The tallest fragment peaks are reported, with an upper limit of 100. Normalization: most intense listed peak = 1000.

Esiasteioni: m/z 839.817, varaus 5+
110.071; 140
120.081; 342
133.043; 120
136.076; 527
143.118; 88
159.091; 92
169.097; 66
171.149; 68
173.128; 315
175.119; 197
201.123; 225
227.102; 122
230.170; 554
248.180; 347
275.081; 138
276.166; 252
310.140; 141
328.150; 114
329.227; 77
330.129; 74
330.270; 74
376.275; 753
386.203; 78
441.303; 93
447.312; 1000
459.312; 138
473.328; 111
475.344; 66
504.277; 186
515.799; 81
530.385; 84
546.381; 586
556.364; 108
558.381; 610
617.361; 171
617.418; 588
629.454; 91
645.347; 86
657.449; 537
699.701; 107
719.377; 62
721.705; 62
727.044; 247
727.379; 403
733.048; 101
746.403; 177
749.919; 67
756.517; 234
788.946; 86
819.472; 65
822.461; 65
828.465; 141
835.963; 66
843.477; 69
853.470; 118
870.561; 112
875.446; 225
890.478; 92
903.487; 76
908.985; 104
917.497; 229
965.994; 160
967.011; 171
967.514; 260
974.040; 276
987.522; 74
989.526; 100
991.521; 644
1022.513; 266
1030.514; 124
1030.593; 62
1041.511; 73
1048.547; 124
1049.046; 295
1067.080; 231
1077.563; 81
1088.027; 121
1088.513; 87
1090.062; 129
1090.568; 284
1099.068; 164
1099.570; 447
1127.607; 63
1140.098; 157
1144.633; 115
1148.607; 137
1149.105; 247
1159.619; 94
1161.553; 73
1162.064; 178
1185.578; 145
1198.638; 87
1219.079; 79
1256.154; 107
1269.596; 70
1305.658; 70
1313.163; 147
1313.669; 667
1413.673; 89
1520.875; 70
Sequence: K[+229.1629]TVVVNC[+57.0215]NPETVSTDFDEC[+57.0215]DK[+229.1629]LYFEELSLER - very likely, 95%
Modified residues: a TMT 6/10/11-plex tag on K1, carbamidomethylation on C7, carbamidomethylation on C19 and a TMT 6/10/11-plex tag on K21 | Theoretical neutral mass: 4194.0543 Da | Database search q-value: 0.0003 | Protein match: Carbamoyl-phosphate synthase [ammonia], mitochondrial (Cps1, Q8C196) | Position in protein: 1009-1039 | Species: Mus musculus | Precursor neutral mass: 4194.049 Da | Order not shown by the fragments: K1-T2, P9-S13, C19-D20, K21-L22, S28-E30
Peak identities:
mz,ion
120.081,immonium F
133.043,immonium C(cam)
136.076,immonium Y
175.119,y1
230.170,intact tag
310.140,int(PET-H2O)
328.150,int(PET)
329.227,b4++
330.270,a1
441.303,b2-H2O
459.312,b2
504.277,y4
515.799,b7++
530.385,a3
558.381,b3
617.361,y5
629.454,a4
657.449,b4
746.403,y6
756.517,b5
828.465,y11++
870.561,b6
875.446,y7
965.994,y13++
1022.513,y8
1030.514,y14++
1030.593,b7
1088.027,y15++
1127.607,b8-NH3
1144.633,b8
1161.553,y16++
1162.064,y16++ 13C
1185.578,y9
1219.079,y17++
1269.596,y18++

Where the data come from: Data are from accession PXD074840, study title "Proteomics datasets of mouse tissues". The biological material was derived from Mus musculus. The proteins underwent trypsin digestion. Acquisition details: instrument Orbitrap Exploris 240, fragmentation HCD.